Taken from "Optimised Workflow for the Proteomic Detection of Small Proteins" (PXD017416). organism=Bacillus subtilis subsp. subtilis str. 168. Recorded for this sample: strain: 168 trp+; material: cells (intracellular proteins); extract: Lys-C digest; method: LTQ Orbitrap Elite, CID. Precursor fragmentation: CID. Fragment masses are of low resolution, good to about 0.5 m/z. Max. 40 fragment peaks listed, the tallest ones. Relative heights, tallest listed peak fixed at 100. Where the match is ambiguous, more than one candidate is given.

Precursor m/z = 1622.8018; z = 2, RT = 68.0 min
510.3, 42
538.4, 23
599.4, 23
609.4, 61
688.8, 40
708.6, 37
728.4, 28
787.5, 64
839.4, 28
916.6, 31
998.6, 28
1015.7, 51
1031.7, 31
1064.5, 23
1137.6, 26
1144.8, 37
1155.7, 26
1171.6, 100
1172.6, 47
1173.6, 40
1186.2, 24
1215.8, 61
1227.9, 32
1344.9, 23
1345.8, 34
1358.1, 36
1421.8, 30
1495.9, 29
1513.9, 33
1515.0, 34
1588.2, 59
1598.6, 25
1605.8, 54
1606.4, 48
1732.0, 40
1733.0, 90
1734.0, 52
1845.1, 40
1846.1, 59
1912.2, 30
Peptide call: GLNTAVGDEGGFAPNLGSNEEALQ[Deamidated]TIVEAIEK - moderate, 80%; alternatively none of these - very low, 20%
Neutral mass: 3243.589 Da
Interpreted peaks:
| m/z | ion |
|---|---|
| 538.4 | b6-H2O+ |
| 688.8 | y6+ |
| 728.4 | b8+ |
| 839.4 | b9-H2O+ |
| 1031.7 | y9+ |
| 1064.5 | y20++ |
| 1137.6 | y21++ |
| 1144.8 | y10+ |
| 1171.6 | b13-H2O+ |
| 1172.6 | b13-H2O+ isotope |
| 1215.8 | y11+ |
| 1344.9 | y12+ |
| 1495.9 | b16-H2O+ |
| 1513.9 | b16+ |
| 1515.0 | b16+ isotope |
| 1588.2 | y14+ |
| 1732.0 | y16+ |
| 1845.1 | y17+ |